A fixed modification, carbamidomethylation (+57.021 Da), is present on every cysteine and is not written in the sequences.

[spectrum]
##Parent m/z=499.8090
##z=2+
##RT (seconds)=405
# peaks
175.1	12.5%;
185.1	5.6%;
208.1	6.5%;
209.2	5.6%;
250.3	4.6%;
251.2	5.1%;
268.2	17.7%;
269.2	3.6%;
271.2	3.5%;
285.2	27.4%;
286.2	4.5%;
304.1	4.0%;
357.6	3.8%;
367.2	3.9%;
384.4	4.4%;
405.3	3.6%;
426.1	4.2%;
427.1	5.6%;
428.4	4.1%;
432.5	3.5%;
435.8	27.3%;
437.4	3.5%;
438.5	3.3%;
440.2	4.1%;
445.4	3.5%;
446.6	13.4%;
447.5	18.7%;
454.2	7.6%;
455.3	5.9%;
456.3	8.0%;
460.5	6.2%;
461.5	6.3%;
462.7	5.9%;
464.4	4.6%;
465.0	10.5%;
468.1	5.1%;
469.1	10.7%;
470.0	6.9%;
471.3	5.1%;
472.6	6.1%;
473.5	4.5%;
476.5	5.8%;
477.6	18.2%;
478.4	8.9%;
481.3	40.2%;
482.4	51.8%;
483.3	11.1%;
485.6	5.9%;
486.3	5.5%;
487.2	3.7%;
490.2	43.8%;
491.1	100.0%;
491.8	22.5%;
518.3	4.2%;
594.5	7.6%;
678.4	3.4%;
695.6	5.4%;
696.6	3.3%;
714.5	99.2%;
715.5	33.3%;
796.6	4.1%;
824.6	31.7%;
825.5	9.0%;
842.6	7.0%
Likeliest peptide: KRPVITER - 99%
Share of listed intensity explained: 52% | Cleavages seen: 6 of 7 | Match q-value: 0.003 | Protein: Large ribosomal subunit protein uL23 (rplW, P42924) | Position in protein: 9-16 | Organism: Bacillus subtilis | Observed mass: 997.603 Da | Cleavage: one end was not made by the enzyme | Order taken from the database: P3-V4
Peaks accounted for:
175.1	y1
304.1	y2
405.3	y3
518.3	y4
714.5	y6
435.8	y7^2
285.2	b2
481.3	b4
594.5	b5
695.6	b6
824.6	b7
268.2	b2-17
464.4	b4-17
678.4	b6-17
491.1	precursor-18^2
715.5	y6 M+1
825.5	b7 M+1

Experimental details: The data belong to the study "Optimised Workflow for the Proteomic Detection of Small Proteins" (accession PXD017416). The sample material stems from Bacillus subtilis subsp. subtilis str. 168. Sample conditions: strain: 168 trp+; material: cells (intracellular proteins); extract: Lys-C digest; method: LTQ Orbitrap Elite, CID. Peptides were fragmented with CID. MS2 resolution: low (0.5 m/z tolerance).